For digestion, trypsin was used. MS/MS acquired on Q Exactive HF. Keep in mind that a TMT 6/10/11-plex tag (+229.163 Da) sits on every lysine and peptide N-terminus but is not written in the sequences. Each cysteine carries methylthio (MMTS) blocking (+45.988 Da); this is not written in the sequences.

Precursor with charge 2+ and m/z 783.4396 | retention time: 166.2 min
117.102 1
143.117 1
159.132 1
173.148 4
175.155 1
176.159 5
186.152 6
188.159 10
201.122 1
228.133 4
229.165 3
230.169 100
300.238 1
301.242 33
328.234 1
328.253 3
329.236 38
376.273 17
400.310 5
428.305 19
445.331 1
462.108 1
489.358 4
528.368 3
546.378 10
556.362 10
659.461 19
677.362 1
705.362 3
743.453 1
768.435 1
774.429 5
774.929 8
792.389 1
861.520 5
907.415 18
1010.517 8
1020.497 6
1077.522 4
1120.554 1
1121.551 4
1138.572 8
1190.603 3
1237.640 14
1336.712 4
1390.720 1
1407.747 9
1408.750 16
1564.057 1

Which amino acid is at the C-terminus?
K (lysine).

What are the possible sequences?
1) VVQCSDLGLK (prob. 99%)

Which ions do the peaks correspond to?
228.133 → int(VQ)
230.169 → tag ion
301.242 → a1
329.236 → b1
376.273 → y1
400.310 → a2
428.305 → b2
489.358 → y2
528.368 → a3
546.378 → y3
556.362 → b3
659.461 → y4
677.362 → a4
705.362 → b4
774.429 → parent-H2O^2
774.929 → parent-NH3^2
792.389 → b5
861.520 → y6
907.415 → b6
1010.517 → y7
1020.497 → b7
1077.522 → b8
1120.554 → y8-H2O
1121.551 → y8-NH3
1138.572 → y8
1190.603 → b9
1237.640 → y9

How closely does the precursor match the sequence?
Taking 783.4434 as the calculated m/z, the error equals -4.9 ppm.

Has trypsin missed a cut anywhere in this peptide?
There are none.

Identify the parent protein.
Biglycan (Bgn, P28653, Mus musculus), residues 74 to 83; number of other genes with the same peptide: 1.